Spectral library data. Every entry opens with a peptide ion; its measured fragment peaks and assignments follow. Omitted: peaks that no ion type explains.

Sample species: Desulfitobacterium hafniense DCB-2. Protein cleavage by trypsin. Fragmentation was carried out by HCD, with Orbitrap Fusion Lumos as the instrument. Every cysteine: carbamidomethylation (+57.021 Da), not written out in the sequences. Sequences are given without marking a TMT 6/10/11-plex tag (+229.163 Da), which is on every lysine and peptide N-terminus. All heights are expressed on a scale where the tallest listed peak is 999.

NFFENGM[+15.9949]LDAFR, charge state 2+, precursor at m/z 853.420
120.082 : 314 [immonium F]
158.094 : 179 [y1-NH3]
175.120 : 499 [y1]
191.119 : 130 [internal AF-CO]
219.115 : 45 [internal AF]
229.120 : 50 [internal LD]
230.172 : 871 [cleaved tag]
305.163 : 191 [y2-NH3]
316.221 : 197 [a1]
322.190 : 72 [y2]
344.216 : 501 [b1]
376.201 : 73 [y3-NH3]
393.227 : 999 [y3]
463.290 : 352 [a2]
491.229 : 69 [y4-NH3]
491.285 : 365 [b2]
508.255 : 99 [y4]
610.359 : 173 [a3]
621.339 : 124 [y5]
638.354 : 258 [b3]
739.402 : 109 [a4]
761.399 : 101 [y7-CH4SO]
767.397 : 298 [b4]
821.420 : 556 [parent-CH4SO^2+]
875.441 : 188 [y8-CH4SO]
881.441 : 170 [b5]
921.433 : 57 [b6-NH3]
938.462 : 281 [b6]
1004.481 : 133 [y9-CH4SO]
1021.499 : 220 [b7-CH4SO]
1151.552 : 197 [y10-CH4SO]
1249.611 : 232 [b9-CH4SO]
1298.620 : 158 [y11-CH4SO]
Probability correct: 0.99